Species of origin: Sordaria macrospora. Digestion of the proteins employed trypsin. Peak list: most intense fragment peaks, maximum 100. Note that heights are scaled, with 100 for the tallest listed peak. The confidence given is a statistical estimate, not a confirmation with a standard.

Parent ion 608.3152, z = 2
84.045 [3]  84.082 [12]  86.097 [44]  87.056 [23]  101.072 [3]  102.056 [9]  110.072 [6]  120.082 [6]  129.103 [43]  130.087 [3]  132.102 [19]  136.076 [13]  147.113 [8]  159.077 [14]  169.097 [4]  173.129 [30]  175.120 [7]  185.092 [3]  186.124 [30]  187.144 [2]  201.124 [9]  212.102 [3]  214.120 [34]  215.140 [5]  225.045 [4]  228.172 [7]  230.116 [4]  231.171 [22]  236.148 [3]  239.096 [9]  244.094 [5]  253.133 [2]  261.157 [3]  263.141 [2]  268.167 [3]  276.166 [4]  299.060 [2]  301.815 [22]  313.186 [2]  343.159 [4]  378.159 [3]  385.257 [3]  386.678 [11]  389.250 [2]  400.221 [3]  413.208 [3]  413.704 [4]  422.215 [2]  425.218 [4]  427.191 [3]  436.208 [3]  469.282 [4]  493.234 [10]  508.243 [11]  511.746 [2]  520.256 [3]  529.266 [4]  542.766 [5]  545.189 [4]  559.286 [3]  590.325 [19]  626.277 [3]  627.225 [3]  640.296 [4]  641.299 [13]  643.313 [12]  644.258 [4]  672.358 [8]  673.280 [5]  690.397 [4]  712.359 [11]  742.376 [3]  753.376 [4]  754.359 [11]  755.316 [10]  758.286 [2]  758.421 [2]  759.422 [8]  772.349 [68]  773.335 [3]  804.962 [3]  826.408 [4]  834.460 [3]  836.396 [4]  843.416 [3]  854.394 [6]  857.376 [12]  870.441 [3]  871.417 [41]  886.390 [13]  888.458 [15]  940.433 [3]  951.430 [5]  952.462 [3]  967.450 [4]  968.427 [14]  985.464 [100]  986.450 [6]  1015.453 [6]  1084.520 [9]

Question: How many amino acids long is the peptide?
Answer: 11 amino acid residues.

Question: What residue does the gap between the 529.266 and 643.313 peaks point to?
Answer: The residue mass of asparagine (N) is 114.043, which matches the gap of 114.047.

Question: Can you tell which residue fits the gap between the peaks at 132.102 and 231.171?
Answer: The gap amounts to 99.069; the matching residue is valine (V) at residue mass 99.068.

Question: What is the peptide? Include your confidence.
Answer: VKGDENEVNVL
Match probability: 0.98

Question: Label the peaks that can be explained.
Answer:
mz,ion
985.464,b9
772.349,b7
86.097,immonium L/I
871.417,b8
214.120,int VN
186.124,int KG
87.056,immonium N
231.171,y2
132.102,y1
968.427,b9-NH3
84.082,immonium K-NH3
643.313,b6
386.678,b7²⁺
755.316,b7-NH3
493.234,b9²⁺
1084.520,b10
102.056,immonium E
228.172,b2
854.394,b8-NH3
542.766,b10²⁺
244.094,int EN
967.450,b9-H2O
529.266,b5
343.159,int NEV
84.045,immonium E-H2O
626.277,b6-NH3
400.221,b4
436.208,b8²⁺
268.167,b3-NH3
378.159,b7-NH3²⁺
313.186,int VNV